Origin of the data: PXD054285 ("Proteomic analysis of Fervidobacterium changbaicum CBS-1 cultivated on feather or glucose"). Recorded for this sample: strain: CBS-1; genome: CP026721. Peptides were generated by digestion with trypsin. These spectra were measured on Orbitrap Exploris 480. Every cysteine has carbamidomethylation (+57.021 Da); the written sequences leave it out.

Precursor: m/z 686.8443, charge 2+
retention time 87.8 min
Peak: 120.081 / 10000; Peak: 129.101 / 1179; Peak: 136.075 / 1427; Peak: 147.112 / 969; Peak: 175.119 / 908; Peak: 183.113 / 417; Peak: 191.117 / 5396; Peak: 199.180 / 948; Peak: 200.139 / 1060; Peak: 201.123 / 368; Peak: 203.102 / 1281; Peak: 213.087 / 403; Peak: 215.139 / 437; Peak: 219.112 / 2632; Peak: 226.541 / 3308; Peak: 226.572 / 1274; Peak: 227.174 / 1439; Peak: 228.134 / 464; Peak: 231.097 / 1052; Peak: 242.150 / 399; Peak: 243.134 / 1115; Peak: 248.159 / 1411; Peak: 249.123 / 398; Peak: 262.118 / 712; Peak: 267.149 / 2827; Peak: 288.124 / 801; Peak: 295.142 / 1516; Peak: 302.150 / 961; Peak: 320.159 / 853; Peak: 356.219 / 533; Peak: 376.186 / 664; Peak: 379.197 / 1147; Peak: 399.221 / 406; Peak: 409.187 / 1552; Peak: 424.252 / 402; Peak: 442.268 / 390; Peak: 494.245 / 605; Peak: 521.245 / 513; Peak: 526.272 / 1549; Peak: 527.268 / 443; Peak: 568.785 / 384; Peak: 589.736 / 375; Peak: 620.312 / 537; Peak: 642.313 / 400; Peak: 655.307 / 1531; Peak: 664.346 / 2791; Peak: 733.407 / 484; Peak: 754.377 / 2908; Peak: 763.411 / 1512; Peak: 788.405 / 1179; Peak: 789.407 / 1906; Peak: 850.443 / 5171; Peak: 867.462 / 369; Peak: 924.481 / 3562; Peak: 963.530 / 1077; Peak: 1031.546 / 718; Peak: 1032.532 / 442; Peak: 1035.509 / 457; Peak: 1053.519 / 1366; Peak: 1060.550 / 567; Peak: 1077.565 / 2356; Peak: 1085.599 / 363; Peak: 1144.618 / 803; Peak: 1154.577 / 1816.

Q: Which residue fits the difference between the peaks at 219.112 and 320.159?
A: gap=101.047; residue=threonine (T); residue mass=101.048

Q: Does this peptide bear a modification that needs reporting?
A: Nope.

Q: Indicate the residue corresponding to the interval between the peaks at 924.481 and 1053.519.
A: It works out to 129.038, which fits glutamate (E) (residue mass 129.043).

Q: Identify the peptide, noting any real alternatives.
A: AFTEGIVEFMTK, probability 0.99

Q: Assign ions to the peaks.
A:
y1: 147.112
y2: 248.159
y3: 379.197
y4: 526.272
y5: 655.307
y6: 754.377
y7: 867.462
y8: 924.481
y9: 1053.519
y9++: 527.268
y10: 1154.577
b2: 219.112
b3: 320.159
y1-H2O: 129.101
y7-NH3: 850.443
y9-H2O: 1035.509
y10-H2O++: 568.785
y11-H2O++: 642.313
b3-H2O: 302.150
a2: 191.117
TE-CO internal: 203.102
TE-H2O internal: 213.087
TE internal: 231.097
FT internal: 249.123
VEF internal: 376.186
EGIV internal: 399.221
imm F: 120.081
Probable second peptide in the scan: FFNISVGITMSR, charge 2, m/z 686.36; its peaks: y1 175.119, b2 295.142, b3 409.187, y6 664.346, y7 763.411, y9 963.530, y10 1077.565